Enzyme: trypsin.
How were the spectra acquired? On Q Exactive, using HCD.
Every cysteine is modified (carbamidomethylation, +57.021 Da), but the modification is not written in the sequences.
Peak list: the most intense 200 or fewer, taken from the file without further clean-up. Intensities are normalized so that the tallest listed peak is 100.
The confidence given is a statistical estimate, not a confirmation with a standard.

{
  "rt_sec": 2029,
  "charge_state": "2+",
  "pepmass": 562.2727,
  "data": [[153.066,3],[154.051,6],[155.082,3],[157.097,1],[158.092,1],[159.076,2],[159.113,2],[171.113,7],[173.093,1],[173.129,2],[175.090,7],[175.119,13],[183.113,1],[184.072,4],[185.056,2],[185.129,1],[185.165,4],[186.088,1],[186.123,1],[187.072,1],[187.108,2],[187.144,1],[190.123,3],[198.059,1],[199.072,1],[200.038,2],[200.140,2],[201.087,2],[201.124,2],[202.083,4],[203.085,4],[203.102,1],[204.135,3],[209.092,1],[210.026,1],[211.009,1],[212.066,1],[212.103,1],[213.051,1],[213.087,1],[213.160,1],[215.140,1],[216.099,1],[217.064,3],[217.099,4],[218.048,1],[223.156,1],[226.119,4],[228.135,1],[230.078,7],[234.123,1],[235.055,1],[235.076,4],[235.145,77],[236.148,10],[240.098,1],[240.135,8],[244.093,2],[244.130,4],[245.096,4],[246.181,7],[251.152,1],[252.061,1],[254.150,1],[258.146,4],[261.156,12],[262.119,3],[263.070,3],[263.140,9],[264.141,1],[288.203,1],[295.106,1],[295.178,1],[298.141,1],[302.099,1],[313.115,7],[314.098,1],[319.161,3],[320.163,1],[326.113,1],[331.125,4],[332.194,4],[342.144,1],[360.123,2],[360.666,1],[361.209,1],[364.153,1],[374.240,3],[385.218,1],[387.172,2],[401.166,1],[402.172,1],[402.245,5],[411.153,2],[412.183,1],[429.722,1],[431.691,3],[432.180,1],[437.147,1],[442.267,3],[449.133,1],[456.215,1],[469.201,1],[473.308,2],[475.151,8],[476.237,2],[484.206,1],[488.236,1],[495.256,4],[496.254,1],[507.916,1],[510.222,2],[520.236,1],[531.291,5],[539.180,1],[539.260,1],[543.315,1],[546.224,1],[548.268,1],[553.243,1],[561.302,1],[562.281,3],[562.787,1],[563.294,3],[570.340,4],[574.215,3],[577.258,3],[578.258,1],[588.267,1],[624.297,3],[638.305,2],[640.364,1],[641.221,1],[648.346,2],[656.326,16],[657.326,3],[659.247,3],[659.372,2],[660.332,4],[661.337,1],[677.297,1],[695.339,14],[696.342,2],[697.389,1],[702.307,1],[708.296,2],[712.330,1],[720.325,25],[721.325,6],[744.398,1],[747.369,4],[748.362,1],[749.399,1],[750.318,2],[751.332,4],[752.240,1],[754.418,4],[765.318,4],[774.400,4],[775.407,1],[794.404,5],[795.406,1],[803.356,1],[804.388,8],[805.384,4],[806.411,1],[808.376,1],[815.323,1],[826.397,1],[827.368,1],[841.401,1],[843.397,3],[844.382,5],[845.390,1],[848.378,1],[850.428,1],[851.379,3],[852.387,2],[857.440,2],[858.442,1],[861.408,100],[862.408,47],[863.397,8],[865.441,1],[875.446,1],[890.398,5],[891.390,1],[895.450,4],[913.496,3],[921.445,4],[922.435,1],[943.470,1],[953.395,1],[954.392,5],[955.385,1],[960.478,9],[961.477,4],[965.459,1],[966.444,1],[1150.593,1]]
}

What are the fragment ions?
175.119 -> y1+; 288.203 -> y2+; 402.245 -> y3+; 531.291 -> y4+; 660.332 -> y5+; 747.369 -> y6+; 804.388 -> y7+; 861.408 -> y8+; 960.478 -> y9+; 263.140 -> b2+; 158.092 -> y1-NH3+; 385.218 -> y3-NH3+; 843.397 -> y8-H2O+; 844.382 -> y8-NH3+; 235.145 -> a2+; 157.097 -> VG internal; 184.072 -> GGS-H2O internal; 200.140 -> NI-CO internal; 202.083 -> GGS internal; 216.099 -> EN-CO internal; 228.135 -> NI internal; 244.093 -> EN internal; 331.125 -> GGSE internal; 236.148 -> a2+ 13C; 264.141 -> b2+ 13C; 661.337 -> y5+ 13C; 805.384 -> y7+ 13C; 845.390 -> y8-NH3+ 13C; 862.408 -> y8+ 13C; 961.477 -> y9+ 13C

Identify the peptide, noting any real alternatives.
* YVGGSEENIR: 0.99

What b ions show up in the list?
b2.

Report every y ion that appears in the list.
y1, y2, y3, y4, y5, y6, y7, y8 and y9.

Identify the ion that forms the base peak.
What appears at m/z 861.408 is y8+, namely the last 8 residues (GGSEENIR), charge 1+.